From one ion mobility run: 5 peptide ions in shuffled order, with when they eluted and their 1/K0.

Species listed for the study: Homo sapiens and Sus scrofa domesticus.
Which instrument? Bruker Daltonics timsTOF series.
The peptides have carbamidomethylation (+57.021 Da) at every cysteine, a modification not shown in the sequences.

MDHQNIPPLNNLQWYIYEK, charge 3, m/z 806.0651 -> 1/K0 0.888, RT 59.4 min
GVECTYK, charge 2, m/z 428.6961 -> 1/K0 0.739, RT 6.5 min
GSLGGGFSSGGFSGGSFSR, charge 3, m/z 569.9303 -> 1/K0 0.830, RT 40.1 min
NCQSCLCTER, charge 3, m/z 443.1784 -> 1/K0 0.718, RT 10.7 min
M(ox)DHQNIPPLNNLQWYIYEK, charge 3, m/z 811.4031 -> 1/K0 0.890, RT 58.2 min